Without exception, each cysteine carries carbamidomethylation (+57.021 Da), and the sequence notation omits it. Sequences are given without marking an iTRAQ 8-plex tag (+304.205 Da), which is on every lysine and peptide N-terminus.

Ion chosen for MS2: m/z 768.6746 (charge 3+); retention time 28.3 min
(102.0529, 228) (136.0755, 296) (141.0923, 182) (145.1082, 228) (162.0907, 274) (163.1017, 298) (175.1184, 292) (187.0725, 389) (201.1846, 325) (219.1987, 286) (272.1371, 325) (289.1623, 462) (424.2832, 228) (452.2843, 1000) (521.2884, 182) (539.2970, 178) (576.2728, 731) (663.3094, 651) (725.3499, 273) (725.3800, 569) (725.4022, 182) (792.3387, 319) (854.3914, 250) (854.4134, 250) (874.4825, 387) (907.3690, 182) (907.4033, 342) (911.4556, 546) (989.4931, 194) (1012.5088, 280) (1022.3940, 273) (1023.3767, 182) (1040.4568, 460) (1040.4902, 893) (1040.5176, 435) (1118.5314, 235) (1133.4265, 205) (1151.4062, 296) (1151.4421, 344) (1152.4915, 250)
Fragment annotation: y1 at 175.1184, y2 at 289.1623, y5 at 576.2728, y6 at 663.3094, y7 at 792.3387, y8 at 907.3690, y9 at 1022.3940, y10 at 1151.4421, b1 at 452.2843, b4 at 725.3800, b5 at 854.4134, b6 at 911.4556, b7 at 1040.4902, y2-NH3 at 272.1371, y10-H2O at 1133.4265, a1 at 424.2832, internal GE at 187.0725
Peptide call: FSGEEGEIEDDESGTENR (99%)
Mods: only the fixed ones; Elemental formula: C86[13C]7H142N25[15N]O42; Calculated monoisotopic mass: 2302.9980 Da; Bonds covered: 13 of 17; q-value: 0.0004; Protein match: Thyroid hormone receptor associated protein 3 (THRAP3, A0ABI7YUA9); Protein positions: 930-947; Protein's organism: Felis catus; Measured neutral mass: 2303.002 Da

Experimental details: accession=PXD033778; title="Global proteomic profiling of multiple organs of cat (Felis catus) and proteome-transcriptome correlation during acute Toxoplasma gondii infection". Sample organism: Felis catus. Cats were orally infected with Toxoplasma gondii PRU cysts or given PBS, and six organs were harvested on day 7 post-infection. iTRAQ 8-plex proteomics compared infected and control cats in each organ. Experimental condition: time: 7 days post-infection. Proteins were cut into peptides with trypsin. Acquisition instrument: TripleTOF 5600.